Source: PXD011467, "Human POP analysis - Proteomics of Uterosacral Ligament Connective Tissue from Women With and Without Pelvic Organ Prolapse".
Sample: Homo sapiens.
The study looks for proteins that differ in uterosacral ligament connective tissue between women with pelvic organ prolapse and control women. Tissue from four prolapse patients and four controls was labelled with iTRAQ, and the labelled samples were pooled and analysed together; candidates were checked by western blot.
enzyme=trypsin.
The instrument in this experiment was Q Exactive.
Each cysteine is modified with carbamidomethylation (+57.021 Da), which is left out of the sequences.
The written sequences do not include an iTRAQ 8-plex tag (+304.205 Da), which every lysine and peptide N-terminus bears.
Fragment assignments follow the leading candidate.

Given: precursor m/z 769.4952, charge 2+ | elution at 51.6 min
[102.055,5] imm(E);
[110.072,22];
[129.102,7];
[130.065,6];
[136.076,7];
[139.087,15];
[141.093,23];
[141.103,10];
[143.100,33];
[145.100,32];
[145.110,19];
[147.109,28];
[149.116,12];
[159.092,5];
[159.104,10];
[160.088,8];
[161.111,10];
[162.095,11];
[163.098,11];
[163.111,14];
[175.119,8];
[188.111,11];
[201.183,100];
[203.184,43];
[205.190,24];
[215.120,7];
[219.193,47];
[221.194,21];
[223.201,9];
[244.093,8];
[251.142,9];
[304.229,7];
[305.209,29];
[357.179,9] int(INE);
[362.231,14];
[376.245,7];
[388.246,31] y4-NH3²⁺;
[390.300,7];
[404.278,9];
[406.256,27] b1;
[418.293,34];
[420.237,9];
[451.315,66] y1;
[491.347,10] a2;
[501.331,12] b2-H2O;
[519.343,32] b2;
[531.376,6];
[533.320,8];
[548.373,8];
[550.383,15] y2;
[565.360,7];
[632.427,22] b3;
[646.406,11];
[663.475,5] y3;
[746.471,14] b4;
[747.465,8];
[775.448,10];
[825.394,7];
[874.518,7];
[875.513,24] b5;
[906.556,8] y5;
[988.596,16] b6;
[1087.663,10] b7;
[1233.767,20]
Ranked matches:
1. TLINELVK 99%
Calculated monoisotopic mass: 1536.9701 Da
Matched intensity: 28%
Cleavages seen: 7 of 7
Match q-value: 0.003
Species: Homo sapiens
Neutral mass: 1536.976 Da